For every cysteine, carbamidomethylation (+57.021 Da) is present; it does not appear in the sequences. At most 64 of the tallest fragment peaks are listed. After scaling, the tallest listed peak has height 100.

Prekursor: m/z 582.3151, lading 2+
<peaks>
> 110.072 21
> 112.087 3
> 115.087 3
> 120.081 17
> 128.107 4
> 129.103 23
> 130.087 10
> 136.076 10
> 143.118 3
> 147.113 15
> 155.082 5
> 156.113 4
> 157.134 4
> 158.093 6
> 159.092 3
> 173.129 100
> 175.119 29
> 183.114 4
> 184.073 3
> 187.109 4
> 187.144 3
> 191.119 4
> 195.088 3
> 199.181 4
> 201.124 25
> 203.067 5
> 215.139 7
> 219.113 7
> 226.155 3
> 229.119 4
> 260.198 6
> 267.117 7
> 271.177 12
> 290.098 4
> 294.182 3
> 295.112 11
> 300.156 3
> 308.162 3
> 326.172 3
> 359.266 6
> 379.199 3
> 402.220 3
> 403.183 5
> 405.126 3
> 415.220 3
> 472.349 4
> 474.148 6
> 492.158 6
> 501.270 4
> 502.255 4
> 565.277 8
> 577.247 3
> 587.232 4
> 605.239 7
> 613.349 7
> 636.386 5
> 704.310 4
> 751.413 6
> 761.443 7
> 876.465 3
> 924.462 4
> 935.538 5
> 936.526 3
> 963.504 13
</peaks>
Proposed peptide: SLSDSSDIVIK (90%)
PTMs: none
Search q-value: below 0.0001
Protein match: Actin-6 (arp2, Q1K5W6)
Protein positions: 47-57
Taxon: Neurospora crassa
Annotation:
y1-H2O: 129.103
y1-NH3: 130.087
y1: 147.113
a2: 173.129
b2-H2O: 183.114
b2: 201.124
y2: 260.198
internal SDS: 290.098
y3: 359.266
b4: 403.183
internal DSSD: 405.126
internal SDIV: 415.220
y4: 472.349
b6: 577.247
y7: 761.443
y8: 876.465
y9: 963.504

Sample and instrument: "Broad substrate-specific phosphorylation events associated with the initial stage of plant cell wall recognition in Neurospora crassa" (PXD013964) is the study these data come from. The sample is from Neurospora crassa. Sample conditions: strain: FGSC 2489; genotype: wild type; medium: Vogel's salts, pre-grown on 2% sucrose; treatment: cellobiose; dose: 0.5%; time: 2 minute. Proteolytic enzyme: trypsin. Run on Q Exactive.